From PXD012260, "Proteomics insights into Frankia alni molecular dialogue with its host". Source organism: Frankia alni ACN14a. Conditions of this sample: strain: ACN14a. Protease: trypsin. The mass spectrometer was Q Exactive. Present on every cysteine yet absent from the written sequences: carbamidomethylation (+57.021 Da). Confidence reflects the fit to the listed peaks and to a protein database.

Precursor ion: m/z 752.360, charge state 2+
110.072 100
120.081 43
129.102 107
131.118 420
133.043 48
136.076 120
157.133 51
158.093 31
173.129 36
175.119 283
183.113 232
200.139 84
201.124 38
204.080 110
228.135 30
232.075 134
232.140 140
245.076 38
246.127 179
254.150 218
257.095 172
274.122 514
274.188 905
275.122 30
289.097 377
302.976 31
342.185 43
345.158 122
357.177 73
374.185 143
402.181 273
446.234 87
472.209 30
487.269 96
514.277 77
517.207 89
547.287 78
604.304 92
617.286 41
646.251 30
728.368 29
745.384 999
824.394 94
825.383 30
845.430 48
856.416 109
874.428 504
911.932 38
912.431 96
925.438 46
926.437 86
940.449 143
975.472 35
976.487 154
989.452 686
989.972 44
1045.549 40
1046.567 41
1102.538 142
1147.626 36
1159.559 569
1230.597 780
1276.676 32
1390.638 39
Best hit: ICAGLDEPTTGDVR, very high, 99%
Mods: only the fixed ones
Chemical formula: C61H102N18O24S
Monoisotopic mass: 1502.7035 Da
Share of listed intensity explained: 68%
Cleavages seen: 11 of 13
Observed mass: 1502.705 Da
Order not shown by the fragments: P8-T9, G11-D12
Interpreted peaks: 175.119 -> y1, 274.188 -> y2, 446.234 -> y4, 547.287 -> y5, 745.384 -> y7, 874.428 -> y8, 989.452 -> y9, 1102.538 -> y10, 1159.559 -> y11, 1230.597 -> y12, 1390.638 -> y13, 274.122 -> b2, 345.158 -> b3, 402.181 -> b4, 158.093 -> y1-NH3, 856.416 -> y8-H2O, 246.127 -> a2, 374.185 -> a4, 204.080 -> int(CA-CO), 232.075 -> int(CA), 245.076 -> int(DE), 289.097 -> int(CAG), 357.177 -> int(AGLD), 133.043 -> Imm-C(cam)